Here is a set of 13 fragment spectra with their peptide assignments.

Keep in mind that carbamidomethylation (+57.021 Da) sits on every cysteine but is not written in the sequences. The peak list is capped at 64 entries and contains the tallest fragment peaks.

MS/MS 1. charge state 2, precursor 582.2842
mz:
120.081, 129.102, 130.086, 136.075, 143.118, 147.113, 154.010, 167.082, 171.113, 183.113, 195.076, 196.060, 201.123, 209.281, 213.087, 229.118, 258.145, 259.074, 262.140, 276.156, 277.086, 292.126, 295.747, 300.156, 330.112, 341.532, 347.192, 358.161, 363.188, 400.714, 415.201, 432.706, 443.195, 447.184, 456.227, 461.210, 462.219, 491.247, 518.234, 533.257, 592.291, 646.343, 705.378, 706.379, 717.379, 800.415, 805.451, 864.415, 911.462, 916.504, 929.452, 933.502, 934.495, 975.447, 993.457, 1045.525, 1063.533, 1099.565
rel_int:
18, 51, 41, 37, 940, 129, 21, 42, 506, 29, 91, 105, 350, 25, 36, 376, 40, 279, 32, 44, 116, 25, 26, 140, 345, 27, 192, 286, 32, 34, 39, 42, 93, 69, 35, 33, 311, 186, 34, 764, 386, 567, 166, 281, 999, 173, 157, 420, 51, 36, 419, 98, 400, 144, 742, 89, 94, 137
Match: AVEM(ox)ALADAEK
How sure: confident
Theoretical neutral mass: 1162.5540 Da | Intensity explained: 69% | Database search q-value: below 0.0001
Fragment annotation:
- y7, 717.379
- a2, 143.118
- y5, 533.257
- y9, 993.457
- y6, 646.343
- b2, 171.113
- y8, 864.415
- y9-CH4SO, 929.452
- VE internal, 229.118
- VE-CO internal, 201.123
- y4, 462.219
- EM(ox)-H2O internal, 259.074
- y3, 347.192
- y8-CH4SO, 800.415
- y9-H2O, 975.447
- b3, 300.156
- y1, 147.113
- EM(ox) internal, 277.086
- y1-H2O, 129.102
- y2, 276.156
- y8++, 432.706
- y1-NH3, 130.086
- y2-H2O, 258.145
- y8-CH4SO++, 400.714
- b5, 518.234
- EM(ox)AL internal, 461.210

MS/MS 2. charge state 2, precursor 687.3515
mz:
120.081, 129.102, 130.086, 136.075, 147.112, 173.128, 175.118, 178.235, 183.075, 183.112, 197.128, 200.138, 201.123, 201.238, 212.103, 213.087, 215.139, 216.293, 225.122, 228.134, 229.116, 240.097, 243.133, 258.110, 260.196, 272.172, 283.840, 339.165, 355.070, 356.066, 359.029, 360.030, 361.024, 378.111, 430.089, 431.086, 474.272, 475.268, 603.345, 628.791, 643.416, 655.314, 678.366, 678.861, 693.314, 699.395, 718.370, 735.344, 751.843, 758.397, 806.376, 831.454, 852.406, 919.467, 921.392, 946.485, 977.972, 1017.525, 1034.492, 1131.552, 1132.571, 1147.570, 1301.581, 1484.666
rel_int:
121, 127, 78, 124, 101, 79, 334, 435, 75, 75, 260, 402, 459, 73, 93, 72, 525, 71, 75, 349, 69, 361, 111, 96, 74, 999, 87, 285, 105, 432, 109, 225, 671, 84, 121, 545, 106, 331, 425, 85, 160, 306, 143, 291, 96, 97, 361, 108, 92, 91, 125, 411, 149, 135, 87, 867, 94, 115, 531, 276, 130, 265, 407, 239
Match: ELNADLDTVLDR
How sure: confident
Theoretical neutral mass: 1372.6834 Da | Intensity explained: 26% | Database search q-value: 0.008
Fragment annotation:
- y8, 946.485
- a2, 215.139
- y5, 603.345
- y7, 831.454
- y6, 718.370
- y1, 175.118
- b3-H2O, 339.165
- y10, 1131.552
- y9, 1017.525
- b2, 243.133
- b2-H2O, 225.122

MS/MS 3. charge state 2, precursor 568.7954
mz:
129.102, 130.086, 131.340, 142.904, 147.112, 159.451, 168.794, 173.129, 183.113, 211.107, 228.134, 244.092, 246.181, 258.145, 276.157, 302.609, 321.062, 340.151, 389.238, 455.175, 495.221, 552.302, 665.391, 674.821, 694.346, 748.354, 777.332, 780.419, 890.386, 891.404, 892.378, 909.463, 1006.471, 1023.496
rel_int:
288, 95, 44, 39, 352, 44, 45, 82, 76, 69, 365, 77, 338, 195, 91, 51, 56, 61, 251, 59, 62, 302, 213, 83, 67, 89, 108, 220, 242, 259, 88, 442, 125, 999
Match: INEDIYLEK
How sure: confident
Theoretical neutral mass: 1135.5761 Da | Intensity explained: 72% | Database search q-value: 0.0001
Fragment annotation:
- y8, 1023.496
- y7, 909.463
- b2, 228.134
- y1, 147.112
- y4, 552.302
- y1-H2O, 129.102
- y3, 389.238
- y6, 780.419
- y5, 665.391
- y2-H2O, 258.145
- y8-NH3, 1006.471
- y1-NH3, 130.086
- y2, 276.157
- b6, 748.354
- NE internal, 244.092
- b2-NH3, 211.107
- b3-NH3, 340.151
- b4-NH3, 455.175

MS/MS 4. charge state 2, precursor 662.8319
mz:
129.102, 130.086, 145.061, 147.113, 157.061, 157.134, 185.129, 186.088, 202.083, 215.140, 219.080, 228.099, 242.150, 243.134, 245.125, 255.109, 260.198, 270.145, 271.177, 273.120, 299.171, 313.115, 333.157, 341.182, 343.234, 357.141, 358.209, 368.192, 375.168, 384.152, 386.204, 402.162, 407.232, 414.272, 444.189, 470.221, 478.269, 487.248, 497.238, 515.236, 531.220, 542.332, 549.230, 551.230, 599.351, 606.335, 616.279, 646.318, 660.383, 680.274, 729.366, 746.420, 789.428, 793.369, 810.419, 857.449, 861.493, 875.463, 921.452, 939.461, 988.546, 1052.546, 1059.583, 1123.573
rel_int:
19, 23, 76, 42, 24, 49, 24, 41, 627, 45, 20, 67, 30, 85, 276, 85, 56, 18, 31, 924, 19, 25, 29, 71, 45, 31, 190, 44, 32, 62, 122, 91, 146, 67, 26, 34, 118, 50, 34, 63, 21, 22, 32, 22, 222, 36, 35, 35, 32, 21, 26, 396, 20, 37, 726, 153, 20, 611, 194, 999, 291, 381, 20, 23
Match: SGGAIEFGQAM(ox)LK
How sure: confident
Theoretical neutral mass: 1323.6493 Da | Intensity explained: 87% | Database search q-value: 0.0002
Fragment annotation:
- y8, 939.461
- b4, 273.120
- y7, 810.419
- b3, 202.083
- y8-CH4SO, 875.463
- y7-CH4SO, 746.420
- y9, 1052.546
- y9-CH4SO, 988.546
- a4, 245.125
- y6-CH4SO, 599.351
- y8-H2O, 921.452
- a5, 358.209
- y3, 407.232
- b5, 386.204
- y4, 478.269
- b4-H2O, 255.109
- IE internal, 243.134
- b2, 145.061
- y4-CH4SO, 414.272
- y2, 260.198
- AI-CO internal, 157.134
- y3-CH4SO, 343.234
- IE-CO internal, 215.140
- b5-H2O, 368.192
- y1, 147.113
- GQ internal, 186.088
- y6-NH3, 646.318
- b6-H2O, 497.238
- GAI internal, 242.150
- FGQ internal, 333.157
- AI internal, 185.129
- y1-NH3, 130.086
- y10, 1123.573
- y5-CH4SO, 542.332
- y10-CH4SO, 1059.583
- AM(ox) internal, 219.080
- GGAI internal, 299.171
- y1-H2O, 129.102

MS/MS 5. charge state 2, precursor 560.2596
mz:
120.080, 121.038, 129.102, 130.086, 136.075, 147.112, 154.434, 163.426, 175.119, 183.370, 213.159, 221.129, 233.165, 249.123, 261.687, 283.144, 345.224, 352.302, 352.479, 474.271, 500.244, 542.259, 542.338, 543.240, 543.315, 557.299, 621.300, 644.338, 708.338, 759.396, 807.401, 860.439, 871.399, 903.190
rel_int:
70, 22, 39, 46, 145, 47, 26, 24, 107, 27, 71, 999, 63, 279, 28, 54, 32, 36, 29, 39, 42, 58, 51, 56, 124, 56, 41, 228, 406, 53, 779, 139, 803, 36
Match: TFYSM(ox)EAVR
How sure: confident
Theoretical neutral mass: 1118.5066 Da | Intensity explained: 78% | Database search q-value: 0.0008
Fragment annotation:
- a2, 221.129
- y7, 871.399
- y7-CH4SO, 807.401
- y6, 708.338
- b2, 249.123
- y6-CH4SO, 644.338
- immonium Y, 136.075
- y1, 175.119
- immonium F, 120.080
- y5, 621.300
- y4, 474.271
- y3, 345.224

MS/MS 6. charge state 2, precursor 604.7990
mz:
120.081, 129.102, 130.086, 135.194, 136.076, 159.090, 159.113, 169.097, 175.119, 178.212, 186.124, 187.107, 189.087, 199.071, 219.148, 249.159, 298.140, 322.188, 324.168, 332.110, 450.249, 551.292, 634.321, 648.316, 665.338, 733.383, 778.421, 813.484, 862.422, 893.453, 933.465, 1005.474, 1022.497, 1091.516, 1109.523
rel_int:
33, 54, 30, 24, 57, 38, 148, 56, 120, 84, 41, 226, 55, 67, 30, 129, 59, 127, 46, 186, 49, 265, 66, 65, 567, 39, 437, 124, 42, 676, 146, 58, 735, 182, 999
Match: VSEDLNTQFR
How sure: confident
Theoretical neutral mass: 1207.5833 Da | Intensity explained: 83% | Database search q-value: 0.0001
Fragment annotation:
- y9, 1109.523
- y8, 1022.497
- y7, 893.453
- y5, 665.338
- y6, 778.421
- y4, 551.292
- b2, 187.107
- SED internal, 332.110
- y9-H2O, 1091.516
- a2, 159.113
- y2, 322.188
- y1, 175.119
- y5-NH3, 648.316
- b3-H2O, 298.140
- y8-NH3, 1005.474
- b2-H2O, 169.097
- y3, 450.249
- y5-H2O++, 324.168
- immonium F, 120.081

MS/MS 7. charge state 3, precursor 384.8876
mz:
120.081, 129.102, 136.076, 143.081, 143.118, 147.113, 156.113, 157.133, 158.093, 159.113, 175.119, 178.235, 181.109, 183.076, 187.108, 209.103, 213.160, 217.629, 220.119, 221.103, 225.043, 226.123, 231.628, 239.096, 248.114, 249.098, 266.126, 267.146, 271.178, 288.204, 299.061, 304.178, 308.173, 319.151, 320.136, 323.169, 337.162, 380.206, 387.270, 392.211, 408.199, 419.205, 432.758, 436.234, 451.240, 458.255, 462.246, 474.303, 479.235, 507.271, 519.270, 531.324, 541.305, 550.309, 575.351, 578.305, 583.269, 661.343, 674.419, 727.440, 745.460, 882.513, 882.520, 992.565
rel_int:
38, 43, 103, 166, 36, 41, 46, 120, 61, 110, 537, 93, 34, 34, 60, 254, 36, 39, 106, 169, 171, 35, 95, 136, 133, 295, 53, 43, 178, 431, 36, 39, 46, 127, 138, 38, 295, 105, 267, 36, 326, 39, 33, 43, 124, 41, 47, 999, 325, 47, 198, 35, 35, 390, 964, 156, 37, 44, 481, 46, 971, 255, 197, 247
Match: AAQHAVTSVLR
How sure: confident
Theoretical neutral mass: 1151.6411 Da | Intensity explained: 74% | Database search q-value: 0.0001
Fragment annotation:
- y4, 474.303
- y7, 745.460
- y5, 575.351
- y1, 175.119
- y6, 674.419
- y2, 288.204
- a6, 550.309
- b4, 408.199
- b5, 479.235
- AQH internal, 337.162
- y3, 387.270
- y8, 882.513
- HA internal, 209.103
- y9-H2O, 992.565
- y2-NH3, 271.178
- b2, 143.081
- b6, 578.305
- a5, 451.240
- SV-CO internal, 159.113
- a4, 380.206
- y1-NH3, 158.093
- SV internal, 187.108
- QH internal, 266.126
- HAV internal, 308.173
- y7-H2O, 727.440
- b7-H2O, 661.343
- VL internal, 213.160
- y10++, 541.305
- HA-CO internal, 181.109
- y8-H2O++, 432.758

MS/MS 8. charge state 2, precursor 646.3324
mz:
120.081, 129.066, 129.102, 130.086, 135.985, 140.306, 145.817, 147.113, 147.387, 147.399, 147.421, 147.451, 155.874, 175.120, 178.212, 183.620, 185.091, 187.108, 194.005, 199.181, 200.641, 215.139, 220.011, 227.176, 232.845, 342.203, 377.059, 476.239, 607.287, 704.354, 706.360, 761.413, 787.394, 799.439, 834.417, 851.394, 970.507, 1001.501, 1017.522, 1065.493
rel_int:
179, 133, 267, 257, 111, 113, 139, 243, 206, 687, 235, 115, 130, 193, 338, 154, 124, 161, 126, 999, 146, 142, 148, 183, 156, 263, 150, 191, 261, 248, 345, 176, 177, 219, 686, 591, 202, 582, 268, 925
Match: LLDVM(ox)DVNTQK
How sure: confident
Theoretical neutral mass: 1290.6490 Da | Intensity explained: 38% | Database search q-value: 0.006
Fragment annotation:
- a2, 199.181
- y9, 1065.493
- y7, 851.394
- y1-H2O, 129.102
- b3, 342.203
- y1-NH3, 130.086
- y6, 704.354
- y1, 147.113
- b2, 227.176
- y7-CH4SO, 787.394

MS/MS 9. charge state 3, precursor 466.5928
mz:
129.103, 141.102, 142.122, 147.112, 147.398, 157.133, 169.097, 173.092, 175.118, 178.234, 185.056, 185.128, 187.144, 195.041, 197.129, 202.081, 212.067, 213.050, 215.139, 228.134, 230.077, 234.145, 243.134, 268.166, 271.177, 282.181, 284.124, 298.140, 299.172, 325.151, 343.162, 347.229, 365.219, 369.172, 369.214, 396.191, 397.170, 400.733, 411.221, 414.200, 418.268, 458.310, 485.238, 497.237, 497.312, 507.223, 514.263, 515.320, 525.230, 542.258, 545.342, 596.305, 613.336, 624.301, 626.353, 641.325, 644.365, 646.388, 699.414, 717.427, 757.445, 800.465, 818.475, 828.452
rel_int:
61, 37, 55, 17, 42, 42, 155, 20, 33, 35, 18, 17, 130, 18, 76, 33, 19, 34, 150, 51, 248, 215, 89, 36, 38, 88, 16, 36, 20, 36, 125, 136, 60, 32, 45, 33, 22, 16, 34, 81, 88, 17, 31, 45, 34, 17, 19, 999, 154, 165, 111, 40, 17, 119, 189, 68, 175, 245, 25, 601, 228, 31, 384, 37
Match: DNLAAGVLEPAISK
How sure: confident
Theoretical neutral mass: 1396.7562 Da | Intensity explained: 65% | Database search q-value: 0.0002
Fragment annotation:
- y5, 515.320
- b2, 230.077
- y7, 757.445
- y2, 234.145
- y6-H2O, 626.353
- y6, 644.365
- b6, 542.258
- PA internal, 169.097
- b6-NH3, 525.230
- LE-CO internal, 215.139
- y3, 347.229
- b3, 343.162
- b7-NH3, 624.301
- LE internal, 243.134
- y4, 418.268
- PAI internal, 282.181
- b4, 414.200
- b7, 641.325
- y1-H2O, 129.103
- NL internal, 228.134
- PAIS internal, 369.214
- LA-CO internal, 157.133
- PA-CO internal, 141.102
- b3-H2O, 325.151
- EPA internal, 298.140
- y5-H2O, 497.312
- b2-NH3, 213.050
- LEPA internal, 411.221
- b4-H2O, 396.191
- a2, 202.081
- b5, 485.238
- b4-NH3, 397.170
- NLA internal, 299.172
- a6, 514.263
- b2-H2O, 212.067
- LA internal, 185.128
- y1, 147.112

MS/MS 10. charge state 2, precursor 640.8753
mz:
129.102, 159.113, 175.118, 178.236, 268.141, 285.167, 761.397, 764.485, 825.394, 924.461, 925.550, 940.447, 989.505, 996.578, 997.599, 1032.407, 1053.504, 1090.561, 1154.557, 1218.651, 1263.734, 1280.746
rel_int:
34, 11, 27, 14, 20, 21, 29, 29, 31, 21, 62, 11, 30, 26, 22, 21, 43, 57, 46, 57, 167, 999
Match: QRAPVVLPSASR
How sure: probable
Theoretical neutral mass: 1279.7361 Da | Intensity explained: 67% | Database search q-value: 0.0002
Fragment annotation:
- precursor, 1280.746
- y9, 925.550
- b7, 764.485
- y1, 175.118
- y10, 996.578
- b2, 285.167
- b2-NH3, 268.141

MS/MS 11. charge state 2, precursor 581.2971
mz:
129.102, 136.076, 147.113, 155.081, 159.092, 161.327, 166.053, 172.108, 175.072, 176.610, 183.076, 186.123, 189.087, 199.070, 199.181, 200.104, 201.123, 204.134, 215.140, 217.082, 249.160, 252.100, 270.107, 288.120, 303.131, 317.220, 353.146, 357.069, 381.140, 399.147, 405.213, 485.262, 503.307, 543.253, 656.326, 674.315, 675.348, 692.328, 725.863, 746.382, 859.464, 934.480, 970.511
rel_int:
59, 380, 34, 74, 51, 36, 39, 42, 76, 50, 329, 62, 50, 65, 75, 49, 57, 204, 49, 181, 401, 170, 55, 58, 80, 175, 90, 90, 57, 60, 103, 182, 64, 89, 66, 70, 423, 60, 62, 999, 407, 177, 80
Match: SSQLAGDWLGK
How sure: confident
Theoretical neutral mass: 1160.5826 Da | Intensity explained: 48% | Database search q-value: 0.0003
Fragment annotation:
- y7, 746.382
- y6, 675.348
- y8, 859.464
- y2, 204.134
- y9-H2O++, 485.262
- y3, 317.220
- b3, 303.131
- y9-NH3, 970.511
- b2, 175.072
- y4, 503.307
- y2-H2O, 186.123
- y1-H2O, 129.102
- immonium W, 159.092
- y1, 147.113

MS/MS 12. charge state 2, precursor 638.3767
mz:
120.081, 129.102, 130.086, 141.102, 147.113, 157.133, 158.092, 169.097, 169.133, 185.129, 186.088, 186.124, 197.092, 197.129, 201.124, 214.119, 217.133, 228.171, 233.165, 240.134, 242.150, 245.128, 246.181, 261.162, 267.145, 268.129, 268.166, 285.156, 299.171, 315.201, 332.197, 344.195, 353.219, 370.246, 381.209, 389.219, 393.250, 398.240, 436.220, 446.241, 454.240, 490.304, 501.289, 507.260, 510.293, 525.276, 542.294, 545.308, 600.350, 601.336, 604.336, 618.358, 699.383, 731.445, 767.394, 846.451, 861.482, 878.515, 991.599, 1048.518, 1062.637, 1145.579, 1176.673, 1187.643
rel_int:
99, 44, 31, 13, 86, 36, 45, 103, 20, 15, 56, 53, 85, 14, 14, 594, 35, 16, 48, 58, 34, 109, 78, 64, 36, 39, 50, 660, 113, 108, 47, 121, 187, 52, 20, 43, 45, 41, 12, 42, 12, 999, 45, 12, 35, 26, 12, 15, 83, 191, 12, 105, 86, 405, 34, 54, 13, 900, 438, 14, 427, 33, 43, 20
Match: VNALFLQPFVK
How sure: confident
Theoretical neutral mass: 1274.7387 Da | Intensity explained: 86% | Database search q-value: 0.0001
Fragment annotation:
- y4, 490.304
- y7, 878.515
- b3, 285.156
- b2, 214.119
- y8, 991.599
- y9, 1062.637
- y6, 731.445
- y5-NH3, 601.336
- PFV internal, 344.195
- NAL internal, 299.171
- PF internal, 245.128
- y5, 618.358
- immonium F, 120.081
- y1, 147.113
- b2-NH3, 197.092
- y2, 246.181
- LF internal, 261.162
- NA internal, 186.088
- a2, 186.124
- a4, 370.246
- LF-CO internal, 233.165
- ALF internal, 332.197
- NA-CO internal, 158.092
- y3, 393.250
- y1-H2O, 129.102
- FLQ internal, 389.219
- y10, 1176.673
- NALF internal, 446.241
- b4, 398.240
- b3-NH3, 268.129
- AL-CO internal, 157.133
- b3-H2O, 267.145
- PF-CO internal, 217.133
- LQ internal, 242.150
- y1-NH3, 130.086
- b4-NH3, 381.209
- y2-H2O, 228.171
- b5, 545.308
- AL internal, 185.129
- y7-NH3, 861.482

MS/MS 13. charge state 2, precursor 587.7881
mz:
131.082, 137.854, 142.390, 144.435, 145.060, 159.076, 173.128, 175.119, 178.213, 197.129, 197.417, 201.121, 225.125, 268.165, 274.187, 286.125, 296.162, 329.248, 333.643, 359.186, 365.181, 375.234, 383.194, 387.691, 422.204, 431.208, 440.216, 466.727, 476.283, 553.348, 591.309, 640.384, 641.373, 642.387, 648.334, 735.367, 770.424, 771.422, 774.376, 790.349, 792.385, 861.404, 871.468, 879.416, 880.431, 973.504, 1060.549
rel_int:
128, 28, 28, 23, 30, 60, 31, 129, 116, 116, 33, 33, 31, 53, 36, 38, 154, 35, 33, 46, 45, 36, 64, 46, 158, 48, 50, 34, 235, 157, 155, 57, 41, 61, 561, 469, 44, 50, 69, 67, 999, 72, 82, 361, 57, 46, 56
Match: (pyro)-QLASGSGDTTVR
How sure: confident
Theoretical neutral mass: 1173.5626 Da | Intensity explained: 79% | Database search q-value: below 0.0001
Fragment annotation:
- y8, 792.385
- y6, 648.334
- y7, 735.367
- y9, 879.416
- y4, 476.283
- b5-H2O, 422.204
- y5, 591.309
- b3, 296.162
- y1, 175.119
- AS-CO internal, 131.082
- a2, 197.129
- y9-H2O, 861.404
- y8-H2O, 774.376
- b4, 383.194
- AS internal, 159.076
- a3, 268.165
- b5, 440.216
- y9-H2O++, 431.208
- y8-H2O++, 387.691
- y7-H2O++, 359.186
- b4-H2O, 365.181
- y3, 375.234
- y2, 274.187
- y10-H2O++, 466.727
- b2, 225.125
- SG internal, 145.060

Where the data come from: The study's record names Spodoptera frugiperda and Trichoplusia ni. Digestion enzyme: trypsin. Fragment peaks have been charge-reduced to 1+ wherever their charge could be determined.